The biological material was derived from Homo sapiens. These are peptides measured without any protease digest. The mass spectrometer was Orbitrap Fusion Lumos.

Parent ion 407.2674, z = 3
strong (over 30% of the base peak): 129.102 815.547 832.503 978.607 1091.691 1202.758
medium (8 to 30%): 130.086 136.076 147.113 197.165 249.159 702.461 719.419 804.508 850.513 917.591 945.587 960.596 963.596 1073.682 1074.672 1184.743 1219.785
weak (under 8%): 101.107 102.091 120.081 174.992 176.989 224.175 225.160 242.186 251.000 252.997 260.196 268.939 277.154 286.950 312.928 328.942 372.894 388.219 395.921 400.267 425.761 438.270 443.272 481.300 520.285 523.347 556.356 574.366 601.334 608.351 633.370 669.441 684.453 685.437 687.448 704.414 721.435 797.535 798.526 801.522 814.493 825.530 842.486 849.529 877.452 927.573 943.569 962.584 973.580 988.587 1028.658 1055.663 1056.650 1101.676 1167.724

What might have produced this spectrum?
  KLYLSRAKLK (99%)

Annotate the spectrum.
y1 = 147.113; y2 = 260.196; y6 = 702.461; y7 = 815.547; y8 = 978.607; y9 = 1091.691; b2 = 242.186; b7 = 832.503; b8 = 960.596; b9 = 1073.682; y1-H2O = 129.102; y1-NH3 = 130.086; y6-H2O = 684.453; y6-NH3 = 685.437; y7-H2O = 797.535; y9-NH3 = 1074.672; b2-H2O = 224.175; b2-NH3 = 225.160; b3-NH3 = 388.219; b7-H2O = 814.493; b8-NH3 = 943.569; b9-H2O = 1055.663; b9-NH3 = 1056.650; a1 = 101.107; a7 = 804.508; parent = 1219.785; int. LY-CO = 249.159; int. LY = 277.154; int. SRAK = 443.272; int. YLSR = 520.285; imm(Y) = 136.076

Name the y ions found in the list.
y1, y2, y6, y7, y8 and y9.

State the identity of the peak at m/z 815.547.
m/z 815.547 is labelled y7, which refers to the last 7 residues (LSRAKLK), charge 1+.

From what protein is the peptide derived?
Calcium release-activated calcium channel protein 1 (ORAI1, Q96D31), residues 78 to 87; number of other genes with the same peptide: 1.